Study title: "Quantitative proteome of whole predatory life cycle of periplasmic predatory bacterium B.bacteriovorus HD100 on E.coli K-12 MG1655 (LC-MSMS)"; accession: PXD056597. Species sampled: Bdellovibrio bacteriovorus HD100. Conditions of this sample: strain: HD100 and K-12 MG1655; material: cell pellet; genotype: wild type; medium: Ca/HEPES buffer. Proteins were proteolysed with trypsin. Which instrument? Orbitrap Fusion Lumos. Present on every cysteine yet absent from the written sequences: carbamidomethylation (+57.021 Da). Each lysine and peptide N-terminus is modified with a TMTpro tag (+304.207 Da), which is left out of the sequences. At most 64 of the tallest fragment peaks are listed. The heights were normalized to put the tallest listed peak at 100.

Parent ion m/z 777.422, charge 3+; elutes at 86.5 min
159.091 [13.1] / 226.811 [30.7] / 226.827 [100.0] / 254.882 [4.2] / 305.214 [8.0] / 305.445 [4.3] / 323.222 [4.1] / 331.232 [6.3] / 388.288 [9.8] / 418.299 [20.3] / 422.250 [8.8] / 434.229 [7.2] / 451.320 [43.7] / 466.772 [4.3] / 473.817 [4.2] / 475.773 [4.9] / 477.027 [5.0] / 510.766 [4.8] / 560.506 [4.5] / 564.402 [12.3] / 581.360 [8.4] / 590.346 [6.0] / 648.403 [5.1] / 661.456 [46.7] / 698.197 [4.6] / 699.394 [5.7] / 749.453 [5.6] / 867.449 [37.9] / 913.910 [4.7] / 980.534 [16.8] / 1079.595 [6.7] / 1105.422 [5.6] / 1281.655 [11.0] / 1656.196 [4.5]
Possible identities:
1. LYGNDLVSDWSDPLK [confident]
Modifications: only the fixed ones | Chemical formula: C94[13C]14H166N20[15N]4O32 | Intensity explained: 49% | Cleavages seen: 9 of 14 | Protein: FecR protein domain-containing protein (Bd3031, Q6MIW4) | Residues: 388-402 | Taxon: Bdellovibrio bacteriovorus | Neutral mass: 2329.244 Da | Order taken from the database: G3-D5, S8-D9, W10-D12
Assignments: imm(W) (159.091) | whole tag (305.214) | y3++ (331.232) | b1 (418.299) | y1 (451.320) | y2 (564.402) | b2 (581.360) | y3 (661.456) | b5 (867.449) | b6 (980.534) | b7 (1079.595) | b9 (1281.655)